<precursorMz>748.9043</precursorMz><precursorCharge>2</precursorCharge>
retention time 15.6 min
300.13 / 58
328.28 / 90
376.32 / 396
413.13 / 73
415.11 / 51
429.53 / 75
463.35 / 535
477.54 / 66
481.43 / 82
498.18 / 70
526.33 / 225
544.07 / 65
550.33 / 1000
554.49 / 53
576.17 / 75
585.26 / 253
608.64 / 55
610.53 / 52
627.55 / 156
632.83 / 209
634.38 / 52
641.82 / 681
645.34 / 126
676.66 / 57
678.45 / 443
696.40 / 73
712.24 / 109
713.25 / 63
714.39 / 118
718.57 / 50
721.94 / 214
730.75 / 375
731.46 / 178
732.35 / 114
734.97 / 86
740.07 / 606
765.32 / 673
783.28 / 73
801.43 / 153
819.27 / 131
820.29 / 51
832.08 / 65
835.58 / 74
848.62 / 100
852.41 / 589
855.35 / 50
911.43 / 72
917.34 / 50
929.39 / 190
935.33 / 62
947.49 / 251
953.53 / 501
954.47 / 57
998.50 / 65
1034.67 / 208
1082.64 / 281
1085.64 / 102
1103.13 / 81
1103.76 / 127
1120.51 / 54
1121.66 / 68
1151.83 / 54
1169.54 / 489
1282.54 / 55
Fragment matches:
- y3, 550.33
- y10(2+), 641.82
- y5, 765.32
- prec-18(2+), 740.07
- y6, 852.41
- y2, 463.35
- y7, 953.53
- y9, 1169.54
- y4, 678.45
- y1, 376.32
- y8, 1082.64
- y9(2+), 585.26
- b9, 947.49
- b5-18, 526.33
- y10-18(2+), 632.83
- b9-18, 929.39
- b8-18, 801.43
- b6, 645.34
- b7-18, 714.39
- b3, 328.28
- b11, 1121.66
- y7+i, 954.47
- y10, 1282.54
Suggested sequence: TLLSETSSQSSK[TMT6plex]
ID confidence: near certain
PTMs: a TMT 6/10/11-plex tag on K12
Calculated monoisotopic mass: 1495.7933 Da
Error: +0.5 ppm
Explained intensity: 68%
Bond coverage: 10 of 11
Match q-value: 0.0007
From protein: Ubiquitin carboxyl-terminal hydrolase 24 (Usp24, B1AY13)
Location: 1126-1137
Protein's organism: Mus musculus
Neutral mass: 1495.794 Da
Order not shown by the fragments: T1-L2

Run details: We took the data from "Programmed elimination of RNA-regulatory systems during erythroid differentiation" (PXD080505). Species in the dataset: Homo sapiens and Mus musculus. Sorted reticulocytes lysed in urea, reduced/alkylated, chloroform-methanol precipitated, Trypsin/LysC digested, TMT labeled, pooled, basic pH reversed-phase fractionated (12 fractions), nanoLC on Accucore C18, Orbitrap Lumos/Ascend with FAIMS in SPS-MS3 mode. Conditions of this sample: material: sorted blood reticulocytes; method: TMT multiplexed, SPS-MS3 with FAIMS; fraction: BPRP fraction 08. Digestion was done with trypsin. These are CID spectra. Fragment m/z values are accurate only to about 0.5.